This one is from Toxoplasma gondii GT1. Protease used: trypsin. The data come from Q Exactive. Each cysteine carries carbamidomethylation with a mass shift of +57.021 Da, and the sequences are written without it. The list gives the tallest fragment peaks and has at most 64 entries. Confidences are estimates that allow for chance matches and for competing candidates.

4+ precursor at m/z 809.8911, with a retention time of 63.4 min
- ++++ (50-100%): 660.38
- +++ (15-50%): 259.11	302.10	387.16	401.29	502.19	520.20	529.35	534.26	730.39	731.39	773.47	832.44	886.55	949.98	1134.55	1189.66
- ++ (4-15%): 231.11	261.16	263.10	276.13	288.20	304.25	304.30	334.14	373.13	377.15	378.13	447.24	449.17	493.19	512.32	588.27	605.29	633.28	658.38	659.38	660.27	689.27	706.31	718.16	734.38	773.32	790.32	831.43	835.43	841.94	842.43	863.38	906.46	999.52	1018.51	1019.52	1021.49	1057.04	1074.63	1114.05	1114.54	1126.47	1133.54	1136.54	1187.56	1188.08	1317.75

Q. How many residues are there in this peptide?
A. 28 residues in total.

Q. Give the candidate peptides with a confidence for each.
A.
1. AFDDAITEFDNVSEDSYKDSTLIMQLLR (high, 99%)

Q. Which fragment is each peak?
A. internal FD at 263.10, y2 at 288.20, internal DDA at 302.10, b3 at 334.14, internal FDN at 377.15, internal FDD at 378.13, y3 at 401.29, b4 at 449.17, internal TEFD at 493.19, b5-H2O at 502.19, y4-NH3 at 512.32, b5 at 520.20, y4 at 529.35, a6 at 605.29, b6 at 633.28, y11^2 at 659.38, y5 at 660.38, y6 at 773.47, y14^2 at 841.94, y14^2 iso1 at 842.43, b8 at 863.38, y7 at 886.55, y15^2 at 906.46, y16^2 at 949.98, y17^2 at 999.52, y9 at 1074.63, y19^2 at 1114.05, y19^2 iso1 at 1114.54, y10 at 1189.66, y11 at 1317.75